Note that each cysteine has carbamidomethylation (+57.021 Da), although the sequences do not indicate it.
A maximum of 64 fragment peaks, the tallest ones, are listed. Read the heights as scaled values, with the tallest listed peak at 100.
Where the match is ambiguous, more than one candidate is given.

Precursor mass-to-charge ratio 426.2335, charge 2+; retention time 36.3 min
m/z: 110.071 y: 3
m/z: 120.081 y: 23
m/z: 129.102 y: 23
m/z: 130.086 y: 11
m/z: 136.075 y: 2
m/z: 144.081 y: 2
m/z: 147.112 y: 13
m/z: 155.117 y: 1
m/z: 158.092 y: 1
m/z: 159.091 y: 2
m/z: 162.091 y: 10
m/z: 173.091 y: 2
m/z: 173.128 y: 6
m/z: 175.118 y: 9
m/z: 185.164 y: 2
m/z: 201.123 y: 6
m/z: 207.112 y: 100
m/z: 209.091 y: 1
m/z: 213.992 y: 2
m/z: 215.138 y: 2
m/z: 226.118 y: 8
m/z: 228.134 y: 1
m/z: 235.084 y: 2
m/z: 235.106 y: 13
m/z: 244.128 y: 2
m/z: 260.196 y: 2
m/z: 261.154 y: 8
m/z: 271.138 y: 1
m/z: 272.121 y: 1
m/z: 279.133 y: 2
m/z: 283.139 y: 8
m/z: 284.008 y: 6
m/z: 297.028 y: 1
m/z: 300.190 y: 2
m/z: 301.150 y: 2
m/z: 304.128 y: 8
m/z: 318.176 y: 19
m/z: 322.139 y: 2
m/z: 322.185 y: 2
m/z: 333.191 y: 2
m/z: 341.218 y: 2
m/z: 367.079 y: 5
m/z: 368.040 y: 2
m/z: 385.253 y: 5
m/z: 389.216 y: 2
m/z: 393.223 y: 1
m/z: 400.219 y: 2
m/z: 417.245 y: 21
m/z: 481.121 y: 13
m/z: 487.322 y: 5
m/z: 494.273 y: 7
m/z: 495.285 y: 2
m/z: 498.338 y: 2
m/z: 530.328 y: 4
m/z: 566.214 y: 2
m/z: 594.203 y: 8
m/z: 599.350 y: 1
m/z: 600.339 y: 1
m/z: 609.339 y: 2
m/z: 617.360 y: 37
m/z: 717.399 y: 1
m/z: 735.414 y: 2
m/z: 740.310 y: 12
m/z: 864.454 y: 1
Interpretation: SFSLVGNK (99%)
Modifications: none
Formula: C38H62N10O12
Cleavages seen: 6 of 7
Protein: Host cell factor 1 (HCFC1, P51610)
Residues: 141-148
Taxon: Homo sapiens
Precursor neutral mass: 850.452 Da
Residues whose order the peaks leave open: S1-F2
Peak assignments:
- F immonium, 120.081
- y1-H2O+, 129.102
- y1-NH3+, 130.086
- y1+, 147.112
- int(SL-CO), 173.128
- int(SL), 201.123
- a2+, 207.112
- b2+, 235.106
- y2-NH3+, 244.128
- y2+, 261.154
- int(VGN), 271.138
- int(SLV), 300.190
- y3-NH3+, 301.150
- b3-H2O+, 304.128
- y3+, 318.176
- b3+, 322.139
- y4-NH3+, 400.219
- y4+, 417.245
- y5+, 530.328
- y6-H2O+, 599.350
- y6-NH3+, 600.339
- y6+, 617.360

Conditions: Sampled organism(s): Homo sapiens. Peptide fragmentation: HCD.